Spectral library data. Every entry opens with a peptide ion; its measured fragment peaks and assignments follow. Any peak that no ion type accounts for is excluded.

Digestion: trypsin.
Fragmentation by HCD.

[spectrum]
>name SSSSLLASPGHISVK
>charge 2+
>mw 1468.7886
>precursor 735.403
110.07,22.5 imm H / 129.10,32.4 y1-H2O / 130.09,8.2 y1-NH3 / 147.08,7.0 a2 / 147.11,25.8 y1 / 167.08,4.9 internal SP-H2O / 175.07,17.4 b2 / 185.09,4.4 internal SP /
201.12,16.2 internal SL / 244.09,15.1 b3-H2O / 270.15,36.0 internal SSL-H2O / 288.16,14.5 internal SSL / 292.14,5.4 internal PGH / 331.12,35.1 b4-H2O / 333.21,14.5 y3 / 349.14,8.4 b4 /
369.22,4.8 y7++ / 379.17,5.4 internal SPGH / 405.23,16.8 internal PGHI / 434.22,16.5 a5 / 444.21,29.7 b5-H2O / 446.30,15.7 y4 / 462.22,13.5 b5 / 492.26,21.7 internal PGHIS /
557.29,5.3 b6-H2O / 583.35,4.8 y5 / 640.38,8.4 y6 / 737.43,93.4 y7 / 806.45,5.4 y8-H2O / 824.46,82.5 y8 / 877.49,16.6 y9-H2O / 895.50,100.0 y9 /
1008.58,88.7 y10 / 1121.67,7.9 y11
Confidence: near certain, 99%

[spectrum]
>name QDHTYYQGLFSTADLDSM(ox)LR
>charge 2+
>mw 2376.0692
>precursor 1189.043
110.07,43.8 imm H / 175.12,25.4 y1 / 221.10,6.4 internal HT-H2O / 239.11,23.2 internal HT / 288.20,8.9 y2 / 363.14,31.7 b3-H2O / 364.12,30.7 b3-NH3 / 381.15,53.0 b3 /
454.21,6.2 a4 / 458.27,100.0 y4-CH4SO / 464.19,33.3 b4-H2O / 465.17,50.6 b4-NH3 / 482.20,43.5 b4 / 522.27,66.2 y4 / 565.24,5.7 internal HTYY / 573.30,10.7 y5-CH4SO /
617.27,19.3 a5 / 627.25,46.4 b5-H2O / 628.24,31.8 b5-NH3 / 637.30,7.2 y5 / 645.26,37.6 b5 / 686.38,53.6 y6-CH4SO / 750.38,44.1 y6 / 780.33,17.9 a6 /
790.32,21.9 b6-H2O / 791.31,31.1 b6-NH3 / 801.41,9.5 y7-CH4SO / 808.32,65.3 b6 / 865.41,17.9 y7 / 872.45,9.9 y8-CH4SO / 918.37,18.6 b7-H2O / 919.36,25.8 b7-NH3 /
973.49,18.6 y9-CH4SO / 975.39,5.8 b8-H2O / 976.38,26.9 b8-NH3 / 993.40,10.5 b8 / 1037.49,19.7 y9 / 1058.49,6.0 y18-H2O++ / 1060.53,56.7 y10-CH4SO / 1088.48,8.1 b9-H2O /
1089.47,17.2 b9-NH3 / 1106.49,18.6 b9 / 1124.52,37.4 y10 / 1157.04,6.4 parent-CH4SO++ / 1180.04,23.3 parent-H2O++ / 1180.54,54.9 parent-NH3++ / 1207.59,57.3 y11-CH4SO / 1236.54,7.7 b10-NH3 /
1254.57,6.2 y11-NH3 / 1271.59,44.9 y11 / 1320.68,18.7 y12-CH4SO / 1377.71,90.1 y13-CH4SO / 1384.68,7.4 y12 / 1441.70,47.8 y13 / 1505.76,39.0 y14-CH4SO / 1552.75,6.2 y14-NH3 /
1569.75,28.3 y14 / 1610.66,8.0 b14-NH3 / 1668.83,46.2 y15-CH4SO / 1732.83,32.8 y15 / 1831.89,33.4 y16-CH4SO / 1895.88,7.1 y16
Confidence: near certain, 99%

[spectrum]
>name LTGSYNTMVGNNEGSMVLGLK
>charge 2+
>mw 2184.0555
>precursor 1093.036
104.05,2.3 imm M / 129.10,4.0 y1-H2O / 130.09,4.3 y1-NH3 / 136.08,11.9 imm Y / 147.11,14.6 y1 / 187.14,7.6 a2 / 198.09,2.3 internal NT-H2O / 215.14,11.8 b2 /
216.10,8.3 internal NT / 246.11,3.0 internal TGS / 251.10,2.2 internal SY / 254.15,3.7 b3-H2O / 260.20,4.0 y2 / 278.11,10.2 internal YN / 317.22,30.1 y3 / 329.13,2.4 internal NTM-H2O /
341.18,7.5 b4-H2O / 347.14,2.9 internal NTM / 359.19,7.1 b4 / 379.16,7.5 internal YNT / 422.17,2.8 internal GSYN / 430.30,47.9 y4 / 494.26,7.5 a5 / 504.25,4.0 b5-H2O /
522.26,2.6 b5 / 529.37,22.7 y5 / 619.27,4.2 b6-NH3 / 636.30,3.8 b6 / 660.41,10.7 y6 / 719.34,9.4 b7-H2O / 720.32,3.3 b7-NH3 / 737.35,2.7 b7 /
747.44,8.6 y7 / 804.46,33.5 y8 / 850.38,10.9 b8-H2O / 851.36,7.6 b8-NH3 / 868.39,3.7 b8 / 933.51,15.2 y9 / 949.44,3.9 b9-H2O / 967.45,3.0 b9 /
1047.55,24.6 y10 / 1161.60,10.2 y11 / 1201.59,12.7 y12-NH3 / 1218.61,100.0 y12 / 1300.66,3.7 y13-NH3 / 1317.68,47.8 y13 / 1448.73,19.2 y14 / 1449.72,23.3 y14 iso1 /
1549.77,12.0 y15 / 1550.77,15.0 y15 iso1 / 1646.79,2.8 y16-NH3 / 1647.79,3.6 y16-NH3 iso1 / 1663.81,12.8 y16
Confidence: very likely, 90%
Runners-up: LTGSYNTMVGNNEGSMVLGIK (long shot, 5%)

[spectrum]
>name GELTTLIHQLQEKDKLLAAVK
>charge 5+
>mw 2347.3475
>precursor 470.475
102.06,34.3 imm E / 110.07,40.7 imm H / 129.10,78.9 y1-H2O / 130.09,53.2 y1-NH3 / 147.11,47.4 y1 / 159.08,100.0 a2 / 187.07,59.5 b2 / 242.15,9.8 internal AAV /
246.18,12.0 y2 / 317.22,15.0 y3 / 379.21,11.6 internal IHQ / 388.25,11.9 y4 / 492.29,8.1 internal LIHQ / 501.34,8.2 y5 / 540.99,28.1 y14+++ / 541.32,33.0 y14+++ iso1 /
578.68,14.5 y15+++ / 616.37,8.9 y16+++ / 650.06,13.8 y17+++ / 742.44,14.6 y13++ / 810.98,39.4 y14++ / 857.55,10.5 y8
Confidence: near certain, 99%